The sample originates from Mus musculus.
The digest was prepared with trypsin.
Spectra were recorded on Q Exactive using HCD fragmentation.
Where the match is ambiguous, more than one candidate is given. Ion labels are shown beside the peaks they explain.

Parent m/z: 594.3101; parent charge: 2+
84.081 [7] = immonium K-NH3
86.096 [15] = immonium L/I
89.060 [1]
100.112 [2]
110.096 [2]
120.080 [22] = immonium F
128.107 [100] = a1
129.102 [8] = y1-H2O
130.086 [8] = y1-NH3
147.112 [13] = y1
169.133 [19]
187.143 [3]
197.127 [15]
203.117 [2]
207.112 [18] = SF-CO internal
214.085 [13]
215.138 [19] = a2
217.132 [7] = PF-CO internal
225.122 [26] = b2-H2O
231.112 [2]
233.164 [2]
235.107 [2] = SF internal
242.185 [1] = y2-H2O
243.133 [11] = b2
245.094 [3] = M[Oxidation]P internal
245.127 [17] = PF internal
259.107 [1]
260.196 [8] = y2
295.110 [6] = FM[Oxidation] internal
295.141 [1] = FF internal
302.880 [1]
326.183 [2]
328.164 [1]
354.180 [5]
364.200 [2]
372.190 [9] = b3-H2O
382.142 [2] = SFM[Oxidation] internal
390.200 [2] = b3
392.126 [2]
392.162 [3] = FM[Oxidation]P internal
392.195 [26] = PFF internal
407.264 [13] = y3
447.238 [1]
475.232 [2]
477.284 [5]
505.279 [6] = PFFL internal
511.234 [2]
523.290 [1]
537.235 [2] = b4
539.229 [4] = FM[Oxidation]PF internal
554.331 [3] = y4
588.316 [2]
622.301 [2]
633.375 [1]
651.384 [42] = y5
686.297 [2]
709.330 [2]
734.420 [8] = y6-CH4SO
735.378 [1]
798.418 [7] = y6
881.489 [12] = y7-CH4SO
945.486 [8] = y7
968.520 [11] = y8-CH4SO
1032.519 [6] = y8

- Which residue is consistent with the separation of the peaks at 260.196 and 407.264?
  That is a gap of 147.068, so it matches phenylalanine (F) (residue mass 147.068).

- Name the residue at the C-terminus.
  It is lysine (K).

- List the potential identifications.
  [Acetyl]-LSFM[Oxidation]PFFLK
Conf.: 90%
Also possible: n/a

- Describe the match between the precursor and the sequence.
  The calculated m/z comes out at 594.3121, for an error of -3.4 ppm.

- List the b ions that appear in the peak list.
  b2, b3 and b4.